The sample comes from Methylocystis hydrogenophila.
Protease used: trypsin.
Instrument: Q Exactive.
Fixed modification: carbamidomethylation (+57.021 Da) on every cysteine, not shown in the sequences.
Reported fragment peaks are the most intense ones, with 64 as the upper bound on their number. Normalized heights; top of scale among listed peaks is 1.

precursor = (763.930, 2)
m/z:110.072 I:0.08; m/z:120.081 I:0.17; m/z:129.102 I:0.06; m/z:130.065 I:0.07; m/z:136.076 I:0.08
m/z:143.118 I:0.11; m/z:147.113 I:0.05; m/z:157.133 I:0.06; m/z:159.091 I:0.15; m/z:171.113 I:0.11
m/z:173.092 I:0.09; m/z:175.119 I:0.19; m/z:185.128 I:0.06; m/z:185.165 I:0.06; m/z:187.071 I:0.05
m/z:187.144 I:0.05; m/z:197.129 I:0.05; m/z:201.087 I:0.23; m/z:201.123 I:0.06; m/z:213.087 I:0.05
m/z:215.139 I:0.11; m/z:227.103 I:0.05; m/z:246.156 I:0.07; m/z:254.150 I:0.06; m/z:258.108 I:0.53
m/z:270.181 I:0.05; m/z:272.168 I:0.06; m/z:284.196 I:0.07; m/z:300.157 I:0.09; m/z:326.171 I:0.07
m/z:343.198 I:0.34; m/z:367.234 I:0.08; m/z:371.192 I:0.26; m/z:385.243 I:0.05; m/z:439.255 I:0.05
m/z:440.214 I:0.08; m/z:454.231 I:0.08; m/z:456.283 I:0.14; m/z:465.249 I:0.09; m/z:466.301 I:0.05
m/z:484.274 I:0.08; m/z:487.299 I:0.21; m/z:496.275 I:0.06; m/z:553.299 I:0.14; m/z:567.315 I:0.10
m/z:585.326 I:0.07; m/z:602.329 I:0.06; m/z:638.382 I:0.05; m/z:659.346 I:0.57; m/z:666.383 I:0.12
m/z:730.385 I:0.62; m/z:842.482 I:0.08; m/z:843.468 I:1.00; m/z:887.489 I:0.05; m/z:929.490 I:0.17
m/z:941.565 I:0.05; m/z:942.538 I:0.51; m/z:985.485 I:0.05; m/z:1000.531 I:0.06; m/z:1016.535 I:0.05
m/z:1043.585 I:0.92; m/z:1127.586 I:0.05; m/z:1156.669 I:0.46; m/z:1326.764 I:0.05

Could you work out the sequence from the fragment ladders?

The precursor is at m/z 763.930, its charge is 2+, and its neutral mass is 1525.845 Da.

Starting from water plus a proton (19.018), the y series reads from the C-terminus:
y1 175.119: +156.101 = R
y? 487.299: +312.180 = an unassigned stretch
y? 602.329: +115.030 = D
y? 659.346: +57.017 = G
y? 730.385: +71.039 = A
y? 843.468: +113.083 = L/I
y? 942.538: +99.070 = V
y? 1043.585: +101.047 = T
y? 1156.669: +113.084 = L/I
y? 1326.764: +170.095 = a gap that could be A + V, or G + L/I
Gap between the last y ion and the whole peptide (MH+): 200.09 = a gap that could be A + E

The b ions, taken from the N-terminus, build up from a proton (1.007):
b2 201.087: +200.080 = a gap that could be A + E
b3 258.108: +57.021 = G
b4 371.192: +113.084 = L/I
b5 484.274: +113.082 = L/I
b6 585.326: +101.052 = T

Putting the steps together: [200.080 Da]GLLTVLAGD[312.180 Da]R. This is not a full sequence. L stands for leucine or isoleucine, which have the same mass.

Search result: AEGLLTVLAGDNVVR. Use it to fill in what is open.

AE accounts for the 200.080 gap (calc. 200.080).
NVV accounts for the 312.180 gap (calc. 312.180).
The whole peptide comes to 1525.846 Da, against 1525.845 measured.

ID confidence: very strong, 99%
Assigned peaks:
| m/z | ion |
|---|---|
| 143.118 | int. GL-28 |
| 157.133 | int. LA-28 |
| 171.113 | int. GL |
| 173.092 | a2 |
| 175.119 | y1 |
| 185.128 | int. LA |
| 187.071 | int. EG |
| 187.144 | int. LT-28 |
| 197.129 | int. LT-18 |
| 201.087 | b2 |
| 201.123 | int. TV |
| 215.139 | int. LT |
| 258.108 | b3 |
| 284.196 | int. GLL |
| 300.157 | int. EGL |
| 343.198 | a4 |
| 371.192 | b4 |
| 385.243 | int. GLLT |
| 456.283 | a5 |
| 484.274 | b5 |
| 487.299 | y4 |
| 567.315 | b6-18 |
| 585.326 | b6 |
| 602.329 | y5 |
| 659.346 | y6 |
| 666.383 | b7-18 |
| 730.385 | y7 |
| 843.468 | y8 |
| 942.538 | y9 |
| 1043.585 | y10 |
| 1156.669 | y11 |
| 1326.764 | y13 |